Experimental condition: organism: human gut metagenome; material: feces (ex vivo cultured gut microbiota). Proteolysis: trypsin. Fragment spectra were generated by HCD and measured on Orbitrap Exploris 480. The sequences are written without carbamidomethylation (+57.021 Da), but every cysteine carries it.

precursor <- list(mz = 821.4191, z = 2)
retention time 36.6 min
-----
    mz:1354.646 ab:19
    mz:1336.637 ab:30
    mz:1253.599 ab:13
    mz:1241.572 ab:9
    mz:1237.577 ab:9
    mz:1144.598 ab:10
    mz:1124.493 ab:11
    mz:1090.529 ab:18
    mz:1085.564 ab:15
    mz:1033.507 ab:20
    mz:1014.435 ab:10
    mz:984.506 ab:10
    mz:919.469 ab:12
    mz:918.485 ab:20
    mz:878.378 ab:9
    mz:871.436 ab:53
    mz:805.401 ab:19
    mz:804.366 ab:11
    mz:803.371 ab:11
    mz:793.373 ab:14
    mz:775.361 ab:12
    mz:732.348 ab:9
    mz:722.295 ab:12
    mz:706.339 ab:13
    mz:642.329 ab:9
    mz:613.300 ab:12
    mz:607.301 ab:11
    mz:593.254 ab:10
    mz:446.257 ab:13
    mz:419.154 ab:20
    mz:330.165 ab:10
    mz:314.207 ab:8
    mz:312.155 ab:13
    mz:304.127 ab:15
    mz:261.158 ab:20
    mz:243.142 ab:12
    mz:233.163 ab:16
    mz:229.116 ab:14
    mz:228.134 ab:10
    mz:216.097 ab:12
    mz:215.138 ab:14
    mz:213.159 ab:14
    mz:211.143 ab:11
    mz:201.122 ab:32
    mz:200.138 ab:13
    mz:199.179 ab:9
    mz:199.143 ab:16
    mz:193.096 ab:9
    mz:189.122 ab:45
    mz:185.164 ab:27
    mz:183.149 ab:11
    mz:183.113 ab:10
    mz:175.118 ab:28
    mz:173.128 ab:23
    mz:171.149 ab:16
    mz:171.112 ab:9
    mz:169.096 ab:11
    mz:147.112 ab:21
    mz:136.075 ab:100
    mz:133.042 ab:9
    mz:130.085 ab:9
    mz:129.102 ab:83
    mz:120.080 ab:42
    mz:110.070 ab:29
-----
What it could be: {"VLKDEGYIDGYTVVA": "99%"}
Modifications: none
Monoisotopic mass: 1640.8298 Da
Error: -3.7 ppm
Bond coverage: 9 of 14
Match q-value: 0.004
Observed mass: 1640.824 Da
Residues the ladder does not order: V1-L2, K3-G6, V14-A15
Peak identities: imm Y 136.075 | y2-H2O 171.112 | a2 185.164 | y2 189.122 | b2 213.159 | b6 642.329 | y7-H2O 706.339 | b7 805.401 | b8 918.485 | b9 1033.507 | b10 1090.529 | b11 1253.599 | b12-H2O 1336.637 | b12 1354.646